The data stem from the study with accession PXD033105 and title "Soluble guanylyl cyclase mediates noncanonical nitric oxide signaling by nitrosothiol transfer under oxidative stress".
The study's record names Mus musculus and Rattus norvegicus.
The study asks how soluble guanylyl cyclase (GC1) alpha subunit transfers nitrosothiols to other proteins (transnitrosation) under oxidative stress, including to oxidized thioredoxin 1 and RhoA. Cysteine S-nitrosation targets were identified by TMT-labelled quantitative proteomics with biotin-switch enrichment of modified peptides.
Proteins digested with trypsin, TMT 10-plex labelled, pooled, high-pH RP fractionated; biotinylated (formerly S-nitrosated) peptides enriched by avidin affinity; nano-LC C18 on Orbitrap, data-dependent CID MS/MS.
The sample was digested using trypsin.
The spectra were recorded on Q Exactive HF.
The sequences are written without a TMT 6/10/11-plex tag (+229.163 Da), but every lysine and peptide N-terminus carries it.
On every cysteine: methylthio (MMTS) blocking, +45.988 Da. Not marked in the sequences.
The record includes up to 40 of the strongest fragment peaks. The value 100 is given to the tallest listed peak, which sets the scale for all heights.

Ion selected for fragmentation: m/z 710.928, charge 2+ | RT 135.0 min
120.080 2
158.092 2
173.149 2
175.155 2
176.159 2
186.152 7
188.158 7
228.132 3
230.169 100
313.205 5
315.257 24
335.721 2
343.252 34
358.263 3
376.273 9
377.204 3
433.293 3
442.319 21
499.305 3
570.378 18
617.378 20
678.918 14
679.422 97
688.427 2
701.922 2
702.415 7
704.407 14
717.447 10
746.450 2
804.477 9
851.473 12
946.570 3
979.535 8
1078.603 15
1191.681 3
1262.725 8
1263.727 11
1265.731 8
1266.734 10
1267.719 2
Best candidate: IVQFSPSGK (confident)
PTMs: only the fixed ones
Calculated mass: 1419.8491 Da
Explained intensity: 62%
Peaks accounted for: 230.169 -> intact tag | 343.252 -> b1 | 315.257 -> a1 | 442.319 -> b2 | 617.378 -> y4 | 570.378 -> b3 | 1078.603 -> y8 | 704.407 -> y5 | 851.473 -> y6 | 717.447 -> b4 | 804.477 -> b5 | 376.273 -> y1 | 979.535 -> y7 | 702.415 -> p-NH3^2+ | 433.293 -> y2 | 228.132 -> int. VQ | 358.263 -> y1-H2O | 701.922 -> p-H2O^2+ | 120.080 -> imm F